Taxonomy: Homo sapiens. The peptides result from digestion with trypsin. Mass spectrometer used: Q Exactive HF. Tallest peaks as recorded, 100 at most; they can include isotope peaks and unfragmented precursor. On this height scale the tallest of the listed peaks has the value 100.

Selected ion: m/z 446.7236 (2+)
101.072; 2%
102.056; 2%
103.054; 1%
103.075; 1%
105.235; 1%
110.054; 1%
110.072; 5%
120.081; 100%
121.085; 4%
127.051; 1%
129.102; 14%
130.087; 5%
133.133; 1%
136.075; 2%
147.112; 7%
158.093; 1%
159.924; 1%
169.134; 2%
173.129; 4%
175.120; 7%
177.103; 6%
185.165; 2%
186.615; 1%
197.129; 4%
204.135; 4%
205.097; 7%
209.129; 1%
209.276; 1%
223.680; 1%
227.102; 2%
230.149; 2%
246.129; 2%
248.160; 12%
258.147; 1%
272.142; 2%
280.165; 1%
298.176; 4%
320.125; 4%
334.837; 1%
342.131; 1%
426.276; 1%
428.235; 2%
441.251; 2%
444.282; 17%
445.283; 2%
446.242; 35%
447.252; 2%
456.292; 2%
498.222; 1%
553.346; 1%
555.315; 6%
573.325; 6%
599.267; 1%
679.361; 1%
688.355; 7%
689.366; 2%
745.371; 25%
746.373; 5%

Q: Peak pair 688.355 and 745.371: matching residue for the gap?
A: The gap comes to 57.016. The residue that fits is glycine (G), residue mass 57.021.

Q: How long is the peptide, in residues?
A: Peptide length = 8 residues.

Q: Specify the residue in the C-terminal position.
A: Lysine, i.e. K.

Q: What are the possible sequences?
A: {"FGDEPVTK": "99%"}

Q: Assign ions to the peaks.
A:
m/z 120.081: F immonium
m/z 745.371: y(7)
m/z 444.282: y(4)
m/z 129.102: y(1)-H2O
m/z 248.160: y(2)
m/z 205.097: b(2)
m/z 147.112: y(1)
m/z 688.355: y(6)
m/z 573.325: y(5)
m/z 177.103: a(2)
m/z 555.315: y(5)-H2O
m/z 746.373: y(7)+i
m/z 130.087: y(1)-NH3
m/z 298.176: PVT internal
m/z 121.085: F immonium+i
m/z 197.129: PV internal
m/z 320.125: b(3)
m/z 445.283: y(4)+i
m/z 227.102: EP internal
m/z 102.056: E immonium
m/z 169.134: PV-CO internal
m/z 230.149: y(2)-H2O
m/z 426.276: y(4)-H2O
m/z 280.165: PVT-H2O internal
m/z 342.131: DEP internal

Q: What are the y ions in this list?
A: y1, y2, y4, y5, y6 and y7.